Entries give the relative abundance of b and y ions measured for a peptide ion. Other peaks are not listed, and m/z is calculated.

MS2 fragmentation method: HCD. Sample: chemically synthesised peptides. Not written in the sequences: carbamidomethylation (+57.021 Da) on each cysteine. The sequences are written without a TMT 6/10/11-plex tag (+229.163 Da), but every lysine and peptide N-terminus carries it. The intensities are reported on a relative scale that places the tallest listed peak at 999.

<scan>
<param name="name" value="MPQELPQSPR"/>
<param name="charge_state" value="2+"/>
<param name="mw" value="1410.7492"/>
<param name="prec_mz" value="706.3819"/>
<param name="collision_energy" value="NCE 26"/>
<mz>272.1717 361.2107 526.2802 584.3151 697.3992 715.3646 826.4418 828.4487 1051.5531 1053.5601 1140.5920</mz>
<i>45 999 136 182 272 227 45 272 999 136 45</i>
<ann>"y2" "b1" "y9++" "y5" "y6" "b4" "y7" "b5" "y9" "b7" "b8"</ann>
</scan>

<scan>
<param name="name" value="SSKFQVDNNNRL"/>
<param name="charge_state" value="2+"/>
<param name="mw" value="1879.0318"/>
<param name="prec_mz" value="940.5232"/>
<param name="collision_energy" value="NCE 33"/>
<mz>288.2030 317.2022 404.2343 516.2889 625.8609 630.3318 738.9097 745.3588 761.4922 782.4257 796.9253 844.4272 874.9758 908.5605 972.4857 1036.6191 1119.5542 1135.6876 1250.7145</mz>
<i>30 60 20 30 80 999 40 70 100 90 50 50 250 100 50 70 60 50 569</i>
<ann>"y2" "b1" "b2" "y4" "b7++" "y5" "y10++" "y6" "b3" "y11++" "b10++" "y7" "b11++" "b4" "y8" "b5" "y9" "b6" "b7"</ann>
</scan>

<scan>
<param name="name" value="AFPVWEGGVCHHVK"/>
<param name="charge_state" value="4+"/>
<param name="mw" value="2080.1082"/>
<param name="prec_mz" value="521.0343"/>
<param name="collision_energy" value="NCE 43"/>
<mz>301.2073 306.7052 375.2346 376.2757 448.2757 455.2499 475.3441 504.7841 533.2949 545.3285 561.8056 612.4031 626.3269 644.3969 719.3666 749.4620 830.4763 909.4926</mz>
<i>270 100 70 390 999 60 340 20 20 130 140 270 60 280 30 50 20 20</i>
<ann>"b1" "y3++" "y4++" "y1" "b2" "y5++" "y2" "y6++" "y7++" "b3" "y8++" "y3" "y9++" "b4" "y10++" "y4" "b5" "y5"</ann>
</scan>

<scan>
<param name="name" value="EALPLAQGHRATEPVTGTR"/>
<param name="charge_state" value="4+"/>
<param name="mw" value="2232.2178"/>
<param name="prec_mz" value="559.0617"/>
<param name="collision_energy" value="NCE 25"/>
<mz>175.1190 217.6215 315.6821 333.1881 359.2128 408.8863 427.8935 430.2499 434.2358 434.9208 458.5999 470.5797 492.2824 494.2587 533.3042 535.2966 543.3340 564.3043 567.6476 573.8271 600.6703 612.8258 630.3569 634.3529 641.3365 653.3601 687.3962 705.3658 737.9200 740.8844 753.4708 759.3995 797.4265 802.4413 824.5079 845.9528 900.5019 952.5665 1009.5880</mz>
<i>40 20 350 70 20 30 30 180 380 30 20 70 60 240 100 599 999 430 280 20 240 160 410 50 699 30 30 799 50 969 340 40 200 490 180 190 40 30 20</i>
<ann>"y1" "y4++" "y6++" "y3" "b1" "y11+++" "y12+++" "b2" "y4" "b10+++" "b11+++" "y13+++" "b12+++" "y14+++" "y5" "b13+++" "b3" "y16+++" "b14+++" "b9++" "b15+++" "y11++" "y6" "b16+++" "y12++" "b17+++" "b11++" "y13++" "b12++" "y14++" "b5" "y7" "y15++" "b13++" "b6" "y16++" "b15++" "b7" "b8"</ann>
</scan>

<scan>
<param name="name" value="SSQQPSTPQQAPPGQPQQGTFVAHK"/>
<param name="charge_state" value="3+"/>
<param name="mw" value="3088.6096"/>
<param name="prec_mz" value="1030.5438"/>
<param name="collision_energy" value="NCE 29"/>
<mz>376.2757 404.2343 494.7925 513.3347 532.2928 558.8218 584.3718 660.3514 671.3774 683.4402 757.4042 763.9175 812.4438 830.5086 844.4362 860.9703 896.4888 931.5563 945.4839 988.5778 1073.0737 1116.6364 1170.5952 1244.6949 1298.6538 1341.7477 1369.6909 1466.7437 1526.8276 1623.8805 1720.9332 1748.8765 1791.9703</mz>
<i>80 10 10 110 50 10 120 320 240 40 10 20 50 40 80 999 60 20 500 110 40 50 80 20 180 450 579 10 40 100 170 50 10</i>
<ann>"y1" "b2" "y7++" "y2" "b3" "y8++" "y3" "b4" "y10++" "y4" "b5" "y12++" "y13++" "y5" "b6" "y14++" "y15++" "y6" "b7" "y7" "y18++" "y8" "b9" "y9" "b10" "y10" "b11" "b12" "y12" "y13" "y14" "b15" "y15"</ann>
</scan>

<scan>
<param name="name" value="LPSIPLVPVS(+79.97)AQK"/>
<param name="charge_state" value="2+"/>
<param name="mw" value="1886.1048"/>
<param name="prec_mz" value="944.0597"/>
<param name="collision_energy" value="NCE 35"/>
<mz>343.2543 376.2757 504.3343 527.3391 575.3714 640.4232 850.5599 938.4910 949.6284 1145.7495 1544.8651</mz>
<i>999 360 60 230 150 549 150 80 270 40 30</i>
<ann>"b1" "y1" "y2" "b3" "y3" "b4" "b6" "y6" "b7" "b9" "y12"</ann>
</scan>

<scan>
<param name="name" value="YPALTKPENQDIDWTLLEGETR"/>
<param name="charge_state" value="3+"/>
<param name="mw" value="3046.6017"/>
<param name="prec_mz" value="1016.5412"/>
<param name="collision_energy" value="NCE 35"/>
<mz>175.1190 276.1666 393.2336 462.2307 490.2863 561.3234 566.8602 591.2733 674.4075 704.3574 775.4551 817.4414 858.4720 915.0141 918.4891 972.5276 1065.5673 1104.5684 1219.5953 1328.1949 1332.6794 1437.2523 1689.8079 1915.9032</mz>
<i>340 410 999 340 60 110 280 80 130 90 110 140 240 80 200 290 60 669 180 180 250 70 90 230</i>
<ann>"y1" "y2" "b1" "y4" "b2" "b3" "b6++" "y5" "b4" "y6" "b5" "y7" "b11++" "b12++" "y8" "b13++" "b14++" "y9" "y10" "y21++" "y11" "b21++" "y14" "y16"</ann>
</scan>

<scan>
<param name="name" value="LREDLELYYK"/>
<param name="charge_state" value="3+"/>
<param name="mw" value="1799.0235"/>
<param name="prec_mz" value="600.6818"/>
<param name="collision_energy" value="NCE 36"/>
<mz>250.1813 270.1732 314.7026 343.2543 351.7048 372.2161 376.2757 428.7581 493.2794 539.3391 549.8215 631.3531 702.4024 712.8848 743.4249 815.4865 856.5090 944.5291 985.5516 1057.6132 1098.6356 1172.6400 1261.6990 1301.6826 1424.7623</mz>
<i>30 20 40 20 20 999 400 70 619 659 280 200 460 40 80 230 30 70 230 190 130 10 80 10 20</i>
<ann>"b2++" "y2++" "b3++" "b1" "y3++" "b4++" "y1" "b5++" "b6++" "y2" "b7++" "b8++" "y3" "b9++" "b4" "y4" "b5" "y5" "b6" "y6" "b7" "y7" "b8" "y8" "b9"</ann>
</scan>

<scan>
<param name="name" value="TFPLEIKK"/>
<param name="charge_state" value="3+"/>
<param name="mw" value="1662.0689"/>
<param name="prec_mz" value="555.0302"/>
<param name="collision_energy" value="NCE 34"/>
<mz>331.2179 367.2704 376.2757 423.8125 478.2863 488.3338 544.8758 593.4022 644.4075 666.9364 688.4232 733.5336 817.4657 846.6177 930.5498 975.6603 1185.7971</mz>
<i>280 50 140 400 340 100 40 999 130 470 50 60 130 30 20 20 30</i>
<ann>"b1" "y2++" "y1" "y3++" "b2" "y4++" "y5++" "y6++" "b7++" "y7++" "b4" "y2" "b5" "y3" "b6" "y4" "y6"</ann>
</scan>

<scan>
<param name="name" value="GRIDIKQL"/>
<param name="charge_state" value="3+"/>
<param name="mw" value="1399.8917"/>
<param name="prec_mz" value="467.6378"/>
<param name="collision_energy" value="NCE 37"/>
<mz>132.1019 222.1500 260.1605 278.6920 336.2055 392.7476 443.2928 479.8104 571.3765 617.4184 635.4058 671.4038 730.5024 784.4879 845.5294 958.6135</mz>
<i>90 120 40 10 999 40 30 20 40 250 10 110 210 60 40 30</i>
<ann>"y1" "b2++" "y2" "b3++" "b4++" "b5++" "b2" "y6++" "b6++" "y3" "b7++" "b4" "y4" "b5" "y5" "y6"</ann>
</scan>

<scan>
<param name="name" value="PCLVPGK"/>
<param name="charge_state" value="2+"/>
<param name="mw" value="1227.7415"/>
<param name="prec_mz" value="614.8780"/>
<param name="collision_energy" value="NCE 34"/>
<mz>376.2757 433.2972 487.2536 530.3500 600.3377 629.4184 699.4061 742.5024 853.4803 902.5331</mz>
<i>110 30 110 999 300 180 589 40 20 40</i>
<ann>"y1" "y2" "b2" "y3" "b3" "y4" "b4" "y5" "b6" "y6"</ann>
</scan>

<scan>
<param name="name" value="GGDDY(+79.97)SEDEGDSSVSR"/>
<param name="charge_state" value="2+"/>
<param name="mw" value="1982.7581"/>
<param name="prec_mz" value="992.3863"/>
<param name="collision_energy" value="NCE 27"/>
<mz>175.1190 262.1510 287.1917 344.2131 448.2514 459.2401 535.2834 574.2670 707.3318 817.2967 836.3745 951.4014 1033.3713 1148.3982 1277.4408 1410.5056 1449.4893 1525.5326</mz>
<i>140 120 70 40 40 470 999 430 220 70 609 100 100 440 170 220 400 160</i>
<ann>"y1" "y2" "b1" "b2" "y4" "b3" "y5" "b4" "y7" "b5" "y8" "y9" "b7" "b8" "b9" "y12" "b11" "y13"</ann>
</scan>

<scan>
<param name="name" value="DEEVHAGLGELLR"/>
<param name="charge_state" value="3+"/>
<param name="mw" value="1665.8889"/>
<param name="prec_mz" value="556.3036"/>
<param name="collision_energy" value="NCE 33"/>
<mz>175.1190 345.1971 401.2871 420.2085 455.7270 474.2397 483.2800 484.2378 532.8142 540.7798 569.2905 587.3511 603.2823 633.8118 690.3538 700.4352 702.3508 757.4567 828.4938 965.5527</mz>
<i>140 50 70 659 180 70 240 240 60 20 20 280 669 140 20 130 999 689 889 70</i>
<ann>"y1" "b1" "y3" "b5++" "b6++" "b2" "y9++" "b7++" "y10++" "b8++" "b9++" "y5" "b3" "b10++" "b11++" "y6" "b4" "y7" "y8" "y9"</ann>
</scan>

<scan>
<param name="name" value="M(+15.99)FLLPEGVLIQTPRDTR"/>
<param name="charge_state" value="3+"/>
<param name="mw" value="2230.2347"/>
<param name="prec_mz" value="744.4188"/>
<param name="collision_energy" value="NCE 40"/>
<mz>175.1190 276.1666 322.6774 377.2056 391.1936 524.2740 550.3146 628.3595 637.3581 644.3475 741.4072 745.3951 750.4421 797.9492 854.4912 873.4537 928.0255 976.5375 978.5449 986.5378 1033.5590 1099.6218 1132.6274 1481.8070</mz>
<i>130 999 20 40 30 60 10 40 90 30 90 30 130 20 10 30 20 10 10 20 50 20 20 30</i>
<ann>"y1" "y2" "y5++" "b1" "y3" "b2" "y9++" "y11++" "b3" "y5" "y13++" "y6" "b4" "y14++" "y15++" "y7" "y16++" "b6" "b15++" "y8" "b7" "y9" "b8" "y13"</ann>
</scan>